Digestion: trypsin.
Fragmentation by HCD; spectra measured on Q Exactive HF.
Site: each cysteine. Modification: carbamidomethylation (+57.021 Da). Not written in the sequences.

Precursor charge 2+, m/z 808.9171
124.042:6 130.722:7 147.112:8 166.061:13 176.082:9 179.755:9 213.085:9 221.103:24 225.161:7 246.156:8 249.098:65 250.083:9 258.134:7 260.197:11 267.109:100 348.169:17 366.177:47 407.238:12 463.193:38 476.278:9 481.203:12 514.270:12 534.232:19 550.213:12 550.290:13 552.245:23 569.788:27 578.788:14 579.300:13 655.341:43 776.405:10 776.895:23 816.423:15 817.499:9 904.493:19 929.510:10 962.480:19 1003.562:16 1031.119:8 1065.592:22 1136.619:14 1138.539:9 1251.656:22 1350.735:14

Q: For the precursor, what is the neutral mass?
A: By the relation M = (m/z − 1.00728) × 2, M is 1615.820 Da.

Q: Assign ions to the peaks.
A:
b2: 267.109
b2-H2O: 249.098
b3: 366.177
y6: 655.341
b4-H2O: 463.193
b11-H2O^2+: 569.788
b5: 552.245
y12: 1251.656
y10: 1065.592
b9: 962.480
b5-H2O: 534.232
b3-H2O: 348.169
y13: 1350.735
b11^2+: 578.788
y11: 1136.619
b10^2+: 550.290
b4: 481.203
LVHG internal: 407.238

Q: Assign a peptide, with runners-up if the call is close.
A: EHVDAPTLVHGIVTE
Match confidence: almost certain, 99%
Next best: none found

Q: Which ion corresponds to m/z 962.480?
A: The signal at m/z 962.480 corresponds to b9, namely the first 9 residues (EHVDAPTLV), charge 1+.